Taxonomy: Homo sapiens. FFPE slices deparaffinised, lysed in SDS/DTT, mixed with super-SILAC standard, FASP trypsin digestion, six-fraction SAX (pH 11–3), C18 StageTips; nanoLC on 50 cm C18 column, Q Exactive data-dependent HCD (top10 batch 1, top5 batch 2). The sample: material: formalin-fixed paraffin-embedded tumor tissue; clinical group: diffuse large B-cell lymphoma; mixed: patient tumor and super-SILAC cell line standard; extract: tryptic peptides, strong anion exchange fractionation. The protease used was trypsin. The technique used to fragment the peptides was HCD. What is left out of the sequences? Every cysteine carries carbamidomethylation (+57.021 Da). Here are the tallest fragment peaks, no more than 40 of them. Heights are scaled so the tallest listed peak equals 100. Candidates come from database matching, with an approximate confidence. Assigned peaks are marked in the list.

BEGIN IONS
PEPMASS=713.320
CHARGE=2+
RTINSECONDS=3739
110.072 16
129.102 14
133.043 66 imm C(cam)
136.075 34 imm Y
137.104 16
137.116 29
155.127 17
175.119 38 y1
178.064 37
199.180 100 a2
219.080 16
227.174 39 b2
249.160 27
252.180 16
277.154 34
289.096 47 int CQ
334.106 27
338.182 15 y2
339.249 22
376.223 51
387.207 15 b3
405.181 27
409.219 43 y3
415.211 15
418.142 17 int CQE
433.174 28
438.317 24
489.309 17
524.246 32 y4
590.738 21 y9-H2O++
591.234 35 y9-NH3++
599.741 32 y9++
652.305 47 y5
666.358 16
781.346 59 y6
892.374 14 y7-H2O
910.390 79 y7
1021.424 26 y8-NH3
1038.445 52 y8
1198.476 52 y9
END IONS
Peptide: ILCQEEQDAYR picked at isotope +1
Confidence: good
Calculated monoisotopic mass: 1423.6402 Da
Share of listed intensity explained: 66%
Measured neutral mass: 1424.625 Da (M+1 peak)
Stretches of unproven order: none